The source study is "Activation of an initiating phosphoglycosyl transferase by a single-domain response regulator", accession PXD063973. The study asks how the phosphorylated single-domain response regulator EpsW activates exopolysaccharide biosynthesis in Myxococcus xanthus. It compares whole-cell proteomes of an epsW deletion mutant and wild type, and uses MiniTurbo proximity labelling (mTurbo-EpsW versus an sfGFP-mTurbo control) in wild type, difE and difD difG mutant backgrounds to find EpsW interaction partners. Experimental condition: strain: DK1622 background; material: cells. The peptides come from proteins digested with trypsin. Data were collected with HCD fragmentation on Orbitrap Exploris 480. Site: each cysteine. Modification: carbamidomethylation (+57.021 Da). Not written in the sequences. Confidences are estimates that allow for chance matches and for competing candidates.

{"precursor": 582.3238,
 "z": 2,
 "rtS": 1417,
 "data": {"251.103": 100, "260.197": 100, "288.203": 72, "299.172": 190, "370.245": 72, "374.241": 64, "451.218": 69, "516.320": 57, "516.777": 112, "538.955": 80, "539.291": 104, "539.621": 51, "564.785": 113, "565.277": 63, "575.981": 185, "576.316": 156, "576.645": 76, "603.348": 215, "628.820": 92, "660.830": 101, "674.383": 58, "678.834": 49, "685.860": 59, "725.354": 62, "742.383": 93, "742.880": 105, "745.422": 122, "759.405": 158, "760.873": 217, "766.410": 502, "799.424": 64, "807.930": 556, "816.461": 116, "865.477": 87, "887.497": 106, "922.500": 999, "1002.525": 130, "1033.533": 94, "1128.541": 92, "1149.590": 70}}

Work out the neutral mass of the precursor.
In daltons, 1162.633, from (m/z − 1.00728) × 2.

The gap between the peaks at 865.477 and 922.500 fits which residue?
Between the peaks lies a gap of 57.023, matching glycine (G), for which the residue mass is 57.021.

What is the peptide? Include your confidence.
LQGVYSVERI
Conf.: 99%

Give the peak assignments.
internal YS 251.10, y2 288.20, b3 299.17, b9++ 516.78, y5 603.35, y6 766.41, y7 865.48, y8 922.50, y9-NH3 1033.53

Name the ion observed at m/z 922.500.
Ion y8 is the peak at m/z 922.500: the last 8 residues (GVYSVERI), charge 1+.

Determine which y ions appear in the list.
y2, y5, y6, y7 and y8.

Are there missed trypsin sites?
1, namely after R9.